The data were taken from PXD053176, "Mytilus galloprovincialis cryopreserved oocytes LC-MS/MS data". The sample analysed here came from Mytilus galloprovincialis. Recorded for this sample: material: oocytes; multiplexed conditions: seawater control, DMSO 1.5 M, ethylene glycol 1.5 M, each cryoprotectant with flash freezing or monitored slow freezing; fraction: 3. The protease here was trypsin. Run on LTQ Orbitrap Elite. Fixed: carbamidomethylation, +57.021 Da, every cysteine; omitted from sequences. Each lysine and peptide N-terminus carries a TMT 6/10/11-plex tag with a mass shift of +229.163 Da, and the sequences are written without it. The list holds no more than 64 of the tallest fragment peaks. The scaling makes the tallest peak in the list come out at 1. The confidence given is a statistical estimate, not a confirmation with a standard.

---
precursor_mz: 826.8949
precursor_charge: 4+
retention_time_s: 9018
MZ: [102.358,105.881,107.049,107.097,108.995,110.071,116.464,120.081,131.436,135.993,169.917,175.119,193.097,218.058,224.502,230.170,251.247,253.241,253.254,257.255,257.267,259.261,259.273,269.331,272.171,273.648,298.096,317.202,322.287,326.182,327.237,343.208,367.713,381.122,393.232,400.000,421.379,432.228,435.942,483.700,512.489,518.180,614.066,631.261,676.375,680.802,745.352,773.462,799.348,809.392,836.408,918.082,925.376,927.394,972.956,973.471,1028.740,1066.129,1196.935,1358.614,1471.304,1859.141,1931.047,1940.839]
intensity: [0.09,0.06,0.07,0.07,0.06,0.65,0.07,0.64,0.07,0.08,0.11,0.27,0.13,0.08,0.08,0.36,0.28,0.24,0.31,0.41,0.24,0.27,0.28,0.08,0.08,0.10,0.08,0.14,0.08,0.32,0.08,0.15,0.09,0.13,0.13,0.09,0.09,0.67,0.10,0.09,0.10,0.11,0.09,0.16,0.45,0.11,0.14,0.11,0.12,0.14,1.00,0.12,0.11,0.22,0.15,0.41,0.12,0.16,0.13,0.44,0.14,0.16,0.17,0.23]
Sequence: SDPTDRPNMDQILDDEFLHCGYLPAR
Conf.: fairly high
Mods: only the fixed ones
Elemental formula: C139[13C]4H219N38[15N]O47S2
Error: +0.4 ppm
Explained intensity: 48%
From protein: Serine/threonine-protein kinase PLK (MGAL_10B040070, A0A8B6GCK2)
Fragment matches:
175.119 → y1 +R
343.208 → y3 +PA
676.375 → y6 +GYL
836.408 → y7 +C
973.471 → y8 +H
317.202 → b1 +S
432.228 → b2 +D
745.352 → b5 +PTD
1358.614 → b10
326.182 → y3-NH3
218.058 → int(CG)
298.096 → int(HC)
381.122 → int(CGY)
518.180 → int(HCGY)
110.071 → H immonium
120.081 → F immonium
230.170 → intact tag